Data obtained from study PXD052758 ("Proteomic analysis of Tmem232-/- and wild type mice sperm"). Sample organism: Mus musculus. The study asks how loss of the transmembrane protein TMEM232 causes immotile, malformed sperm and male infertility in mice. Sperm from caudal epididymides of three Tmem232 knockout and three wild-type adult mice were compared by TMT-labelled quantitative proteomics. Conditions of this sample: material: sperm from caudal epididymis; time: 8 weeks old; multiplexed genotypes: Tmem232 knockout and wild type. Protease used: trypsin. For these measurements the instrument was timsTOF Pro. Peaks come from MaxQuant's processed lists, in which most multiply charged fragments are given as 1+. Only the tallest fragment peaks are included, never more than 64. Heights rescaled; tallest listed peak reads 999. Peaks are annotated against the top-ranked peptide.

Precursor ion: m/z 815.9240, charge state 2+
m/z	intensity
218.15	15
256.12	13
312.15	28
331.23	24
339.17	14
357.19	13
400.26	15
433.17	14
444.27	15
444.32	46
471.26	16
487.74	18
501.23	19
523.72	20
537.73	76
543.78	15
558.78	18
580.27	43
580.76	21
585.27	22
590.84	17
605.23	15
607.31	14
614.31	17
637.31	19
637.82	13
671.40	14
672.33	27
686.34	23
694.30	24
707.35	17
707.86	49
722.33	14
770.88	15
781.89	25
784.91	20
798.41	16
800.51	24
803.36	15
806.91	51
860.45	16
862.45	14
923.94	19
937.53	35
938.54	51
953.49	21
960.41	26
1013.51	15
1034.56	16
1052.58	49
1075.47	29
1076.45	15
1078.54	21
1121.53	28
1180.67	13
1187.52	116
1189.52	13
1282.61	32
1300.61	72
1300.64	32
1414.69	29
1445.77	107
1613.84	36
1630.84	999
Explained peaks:
- 218.15: y2
- 331.23: y3
- 444.32: y4
- 937.53: y8
- 1052.58: y9
- 1180.67: y10
- 590.84: y10^2
- 694.30: b6
- 960.41: b8
- 537.73: b9^2
- 1187.52: b10
- 1300.61: b11
- 707.35: b12^2
- 1034.56: y9-H2O
- 433.17: b4-H2O
- 585.27: b10-H2O^2
- 1282.61: b11-H2O
- 806.91: precursor-H2O^2
- 1630.84: precursor
Best candidate: GETYKDHENIIIAK
Estimated probability: 99%
Modified residues: none
Elemental formula: C72H115N19O24
Theoretical neutral mass: 1629.8362 Da
Intensity explained: 62%
Bond coverage: 8 of 13
Taxon: Mus musculus
Measured neutral mass: 1629.833 Da
Cleavage: one end was not made by the enzyme